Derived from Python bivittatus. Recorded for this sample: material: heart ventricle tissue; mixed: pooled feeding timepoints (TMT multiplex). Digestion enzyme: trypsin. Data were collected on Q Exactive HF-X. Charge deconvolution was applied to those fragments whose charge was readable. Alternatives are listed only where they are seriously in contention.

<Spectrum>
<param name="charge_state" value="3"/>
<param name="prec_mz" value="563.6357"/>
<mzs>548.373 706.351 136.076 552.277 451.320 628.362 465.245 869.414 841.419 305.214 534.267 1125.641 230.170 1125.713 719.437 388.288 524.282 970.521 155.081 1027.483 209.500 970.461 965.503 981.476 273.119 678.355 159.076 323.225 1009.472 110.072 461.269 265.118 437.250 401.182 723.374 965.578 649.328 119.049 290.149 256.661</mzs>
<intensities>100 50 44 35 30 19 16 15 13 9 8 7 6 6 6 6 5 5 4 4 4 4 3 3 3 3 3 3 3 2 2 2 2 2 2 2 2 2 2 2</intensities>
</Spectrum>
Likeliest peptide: (tmtpro)-C(cam)SPGYTGNPK(tmtpro)
Assignment confidence: almost certain, 99%
Modified residues: a TMTpro tag on the N-terminus, carbamidomethylation on C1 and a TMTpro tag on K10; Theoretical neutral mass: 1687.8849 Da; Mass error: +0.2 ppm; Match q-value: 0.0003; Source protein: Laminin subunit alpha-2 (LAMA2, A0A9F5ICV6); Observed mass: 1687.885 Da; Residues whose order the peaks leave open: none
Peak annotations: imm(Y) (136.076); internal PG (155.081); internal TG (159.076); internal YT (265.118); internal TGN (273.119); intact tag (305.214); a(1)+ (437.250); y(1)+ (451.320); b(1)+ (465.245); a(2)+ (524.282); b(2)-H2O+ (534.267); y(2)+ (548.373); b(2)+ (552.277); b(3)+ (649.328); a(4)+ (678.355); b(4)+ (706.351); y(4)+ (719.437); a(5)+ (841.419); b(5)+ (869.414); b(6)+ (970.461); b(7)-H2O+ (1009.472); b(7)+ (1027.483)